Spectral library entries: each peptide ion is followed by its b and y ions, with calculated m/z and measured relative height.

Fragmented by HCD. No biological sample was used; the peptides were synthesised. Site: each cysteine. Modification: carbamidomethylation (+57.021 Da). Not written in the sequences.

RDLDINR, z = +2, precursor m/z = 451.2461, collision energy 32
175.119	75	y1
272.135	31	b2
289.162	4	y2
385.219	15	b3
402.246	75	y3
500.246	100	b4
517.273	12	y4
613.330	22	b5
630.357	26	y5
727.373	28	b6
745.384	38	y6

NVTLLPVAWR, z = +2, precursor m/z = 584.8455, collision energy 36
175.119	10	y1
214.119	28	b2
314.682	5	y5 2+
315.166	12	b3
361.198	3	y2
428.250	3	b4
432.235	4	y3
531.304	3	y4
628.357	100	y5
741.441	33	y6
854.525	26	y7
955.572	84	y8

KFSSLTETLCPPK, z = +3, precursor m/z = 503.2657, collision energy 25
147.113	26	y1
244.166	13	y2
251.128	6	y4 2+
307.670	6	y5 2+
332.687	10	b6 2+
341.218	100	y3
358.194	10	y6 2+
447.732	6	b8 2+
450.235	16	b4
473.239	6	y8 2+
501.249	77	y4
563.319	58	b5
614.333	48	y5
664.366	26	b6
681.342	6	b12 2+
715.381	77	y6
793.409	29	b7
844.423	35	y7
894.457	19	b8
945.471	6	y8
1007.541	6	b9

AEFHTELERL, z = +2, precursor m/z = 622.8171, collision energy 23
201.087	15	b2
288.203	6	y2
449.243	54	y7 2+
485.214	29	b4
522.777	100	y8 2+
530.330	12	y4
557.270	31	b9 2+
586.262	9	b5
587.299	15	y9 2+
659.372	20	y5
715.305	6	b6
760.420	66	y6
897.479	28	y7
957.431	9	b8
1044.547	16	y8

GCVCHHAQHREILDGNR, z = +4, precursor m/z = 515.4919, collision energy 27
218.059	18	b2
317.128	3	b3
346.183	5	y3
376.142	2	b6 2+
411.660	2	b7 2+
436.897	3	y11 3+
475.690	2	b8 2+
482.583	5	y12 3+
495.891	2	b12 3+
528.270	13	y13 3+
533.586	4	b13 3+
555.294	4	y9 2+
571.928	5	b14 3+
581.613	43	y14 3+
614.636	100	y15 3+
619.323	6	y10 2+
654.842	8	y11 2+
667.980	1	y16 3+
723.371	6	y12 2+
743.333	1	b12 2+
791.901	4	y13 2+